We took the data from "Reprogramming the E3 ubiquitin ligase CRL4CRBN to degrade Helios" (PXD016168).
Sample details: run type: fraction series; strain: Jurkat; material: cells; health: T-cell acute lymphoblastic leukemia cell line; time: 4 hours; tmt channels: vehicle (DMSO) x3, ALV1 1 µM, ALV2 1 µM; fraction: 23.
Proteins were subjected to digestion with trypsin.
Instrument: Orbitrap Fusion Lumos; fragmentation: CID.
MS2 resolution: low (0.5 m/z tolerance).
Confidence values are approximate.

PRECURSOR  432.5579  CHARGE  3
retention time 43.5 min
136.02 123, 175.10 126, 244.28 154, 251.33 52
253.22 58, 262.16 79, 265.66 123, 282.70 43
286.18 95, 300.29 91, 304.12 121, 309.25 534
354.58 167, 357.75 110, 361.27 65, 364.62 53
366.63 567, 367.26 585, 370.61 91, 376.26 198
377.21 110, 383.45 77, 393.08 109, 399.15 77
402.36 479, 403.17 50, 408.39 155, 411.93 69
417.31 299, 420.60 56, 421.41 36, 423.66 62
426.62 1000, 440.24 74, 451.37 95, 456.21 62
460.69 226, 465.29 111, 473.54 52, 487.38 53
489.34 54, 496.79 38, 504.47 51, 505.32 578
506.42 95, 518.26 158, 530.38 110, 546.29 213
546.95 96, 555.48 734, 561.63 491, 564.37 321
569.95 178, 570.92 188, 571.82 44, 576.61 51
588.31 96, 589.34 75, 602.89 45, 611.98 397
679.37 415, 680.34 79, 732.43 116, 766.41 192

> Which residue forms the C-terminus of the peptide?
Arginine (R).

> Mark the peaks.
y1 +R = 175.10 | y2 +E = 304.12 | y3 +L = 417.31 | y4 +F = 564.37 | y4++ = 282.70 | y5 +D = 679.37 | y6 +S = 766.41 | y7++ +Y = 465.29 | b1 +[+229.1629]-H = 367.26 | b2 +Y = 530.38 | b2++ = 265.66 | b3++ +S = 309.25 | b4 +D = 732.43 | b4++ = 366.63 | b5++ +F = 440.24 | b6++ +L = 496.79 | b7++ +E = 561.63 | y2-H2O = 286.18 | y4-H2O = 546.29 | b4-H2O++ = 357.75 | parent-H2O+++ = 426.62 | Y immonium = 136.02 | y5 M+1 = 680.34

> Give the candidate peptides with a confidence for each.
[+229.1629]-HYSDFLER
Reliability: 0.99

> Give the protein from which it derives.
DNA polymerase lambda (POLL, Q9UGP5), residues 379 to 386.

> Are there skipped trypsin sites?
Missed sites: 0.